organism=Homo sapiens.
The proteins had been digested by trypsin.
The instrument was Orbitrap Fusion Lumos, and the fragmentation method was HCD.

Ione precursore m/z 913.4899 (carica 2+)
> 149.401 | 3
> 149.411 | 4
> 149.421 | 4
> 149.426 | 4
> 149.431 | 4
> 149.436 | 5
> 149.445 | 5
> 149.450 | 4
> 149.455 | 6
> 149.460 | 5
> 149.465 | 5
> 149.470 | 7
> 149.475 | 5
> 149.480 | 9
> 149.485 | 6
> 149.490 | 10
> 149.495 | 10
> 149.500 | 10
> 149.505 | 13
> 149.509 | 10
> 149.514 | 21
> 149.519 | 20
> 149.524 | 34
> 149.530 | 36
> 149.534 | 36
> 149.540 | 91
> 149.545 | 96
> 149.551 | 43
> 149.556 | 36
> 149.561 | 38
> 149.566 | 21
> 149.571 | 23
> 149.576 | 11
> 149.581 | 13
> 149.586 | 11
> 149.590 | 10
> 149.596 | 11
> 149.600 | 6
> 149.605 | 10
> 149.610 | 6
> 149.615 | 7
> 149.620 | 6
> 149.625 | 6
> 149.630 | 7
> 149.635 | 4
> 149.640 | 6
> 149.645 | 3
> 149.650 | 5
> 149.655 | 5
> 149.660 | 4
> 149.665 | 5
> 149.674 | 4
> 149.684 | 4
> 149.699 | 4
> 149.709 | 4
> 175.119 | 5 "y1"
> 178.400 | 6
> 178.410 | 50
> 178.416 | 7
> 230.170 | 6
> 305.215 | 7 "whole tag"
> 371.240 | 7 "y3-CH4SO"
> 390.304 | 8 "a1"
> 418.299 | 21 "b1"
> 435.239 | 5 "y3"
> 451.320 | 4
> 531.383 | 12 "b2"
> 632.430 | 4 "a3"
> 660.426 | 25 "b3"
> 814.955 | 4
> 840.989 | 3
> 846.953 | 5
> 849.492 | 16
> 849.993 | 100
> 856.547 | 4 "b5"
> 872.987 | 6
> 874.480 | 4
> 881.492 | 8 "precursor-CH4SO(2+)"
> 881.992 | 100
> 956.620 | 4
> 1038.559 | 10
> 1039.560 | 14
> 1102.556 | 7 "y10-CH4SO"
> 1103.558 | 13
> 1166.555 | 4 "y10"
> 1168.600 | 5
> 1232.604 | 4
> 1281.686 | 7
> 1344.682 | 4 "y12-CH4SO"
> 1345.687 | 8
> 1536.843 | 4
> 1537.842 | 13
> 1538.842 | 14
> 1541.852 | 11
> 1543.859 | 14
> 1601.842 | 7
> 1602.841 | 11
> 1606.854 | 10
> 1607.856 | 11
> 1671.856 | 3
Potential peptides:
1. [TMTpro]-LLEPVVSM[Oxidation]SDM[Oxidation]LR [fairly high]
Molecular formula: C72[13C]7H137N17[15N]2O25S2 | Calculated mass: 1824.9650 Da | Precursor mass error: +0.1 ppm | Matched intensity: 9% | Protein match: Vacuolar protein sorting-associated protein 4B (VPS4B, O75351) | Position in protein: 404-416 | Observed mass: 1824.965 Da | Stretches of unproven order: P4-V5, V6-D10, M11-L12